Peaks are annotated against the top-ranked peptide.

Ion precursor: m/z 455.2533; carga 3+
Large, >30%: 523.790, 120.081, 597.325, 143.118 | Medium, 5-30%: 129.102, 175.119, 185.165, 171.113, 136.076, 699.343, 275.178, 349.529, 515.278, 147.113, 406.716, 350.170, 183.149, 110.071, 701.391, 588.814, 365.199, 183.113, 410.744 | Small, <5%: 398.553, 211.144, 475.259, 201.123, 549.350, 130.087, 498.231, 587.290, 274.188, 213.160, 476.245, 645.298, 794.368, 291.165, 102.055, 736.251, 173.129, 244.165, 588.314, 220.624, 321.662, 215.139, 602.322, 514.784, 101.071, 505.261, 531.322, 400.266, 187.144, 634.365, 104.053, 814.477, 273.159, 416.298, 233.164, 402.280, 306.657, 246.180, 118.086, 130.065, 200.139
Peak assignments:
175.119: y1 +R
274.188: y2 +V
402.280: y3 +K
549.350: y4 +F
275.178: y4++
410.744: y6++ +RD
523.790: y8++ +PE
349.529: y8+++
597.325: y9++ +F
398.553: y9+++
171.113: b2 +GL
514.784: y8-H2O++
515.278: y8-NH3++
588.314: y9-H2O++
588.814: y9-NH3++
143.118: a2
498.231: PERD internal
645.298: PERDF internal
102.055: immonium E
120.081: immonium F
Interpretation: GLFPERDFKVR (confidence 99%)
Mods: none
Chemical formula: C63H98N18O16
Error: -2.0 ppm
Cleavages seen: 7 of 10
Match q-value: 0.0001
From protein: Integrator complex assembly factor WDR73 (WDR73, Q6P4I2)
Position in protein: 67-77
Precursor neutral mass: 1362.738 Da

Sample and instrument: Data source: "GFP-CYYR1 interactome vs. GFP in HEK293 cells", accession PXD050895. The sample was taken from Homo sapiens. Conditions of this sample: strain: HEK293; material: cell lysate; extract: GFP-Trap affinity pull-down. Proteins were cut into peptides with trypsin. Mass spectrometer: Q Exactive HF-X. Fragmentation method: HCD.